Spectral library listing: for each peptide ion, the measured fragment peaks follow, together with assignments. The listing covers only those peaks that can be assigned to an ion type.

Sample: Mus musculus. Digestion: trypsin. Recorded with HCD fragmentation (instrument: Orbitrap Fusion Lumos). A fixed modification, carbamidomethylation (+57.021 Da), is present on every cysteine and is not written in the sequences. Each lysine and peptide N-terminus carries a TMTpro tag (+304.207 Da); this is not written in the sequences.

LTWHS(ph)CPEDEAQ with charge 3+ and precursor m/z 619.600
110.071	19	imm H
147.076	90	y1
201.087	17	y2-NH3
218.113	28	y2
305.214	66	cleaved tag
342.130	20	int PED
418.299	22	b1
421.746	14	b4^2
456.257	26	b5-H3PO4^2
519.346	27	b2
536.272	100	b6-H3PO4^2
649.320	28	b8-H3PO4^2
705.426	24	b3
706.833	93	b9-H3PO4^2
755.822	24	b9^2
771.354	33	b10-H3PO4^2
842.483	16	b4
1071.534	13	b6-H3PO4
How sure: secure, 99%

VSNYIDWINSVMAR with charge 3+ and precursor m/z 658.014
136.076	64	imm Y
159.092	73	imm W
175.119	20	y1
302.113	11	int DW
305.214	23	cleaved tag
360.170	11	y3-NH3
377.196	11	y3
404.283	30	b1
491.314	12	b2
563.297	12	y5
605.357	100	b3
660.312	11	y6-NH3
677.339	71	y6
740.425	25	a4
768.420	64	b4
790.422	39	y7
976.501	26	y8
996.530	59	b6
1091.527	43	y9
How sure: secure, 99%

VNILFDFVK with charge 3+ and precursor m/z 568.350
120.081	61	imm F
235.107	11	int FD-CO
263.102	12	int FD
451.319	88	y1
518.326	68	b2
550.388	37	y2
603.415	20	a3
631.409	100	b3
744.492	38	b4
812.480	14	y4
959.546	12	y5
1006.590	16	b6
How sure: secure, 99%

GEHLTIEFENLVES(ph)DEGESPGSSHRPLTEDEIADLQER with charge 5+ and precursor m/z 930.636
110.071	14	imm H
120.081	20	imm F
175.119	16	y1
305.214	13	cleaved tag
314.672	46	b3^2
371.214	24	b4^2
412.733	48	b5-H2O^2
421.738	44	b5^2
469.275	23	b6-H2O^2
491.278	28	b2
542.801	73	b7^2
545.304	57	y4
616.336	25	b8^2
628.337	36	b3
680.857	57	b9^2
729.368	18	b10-NH3^2
731.368	21	y6
737.878	99	b10^2
741.421	19	b4
794.420	43	b11^2
842.469	15	b5
844.452	18	y7
955.475	14	y8-H2O
955.554	15	b6
973.494	24	y8
1026.999	15	y18^2
1075.526	100	y19^2
1119.043	43	y20^2
1212.075	31	y22^2
1276.596	13	y23^2
1433.142	21	y26-H3PO4^2
1528.750	17	y13
How sure: probable, 95%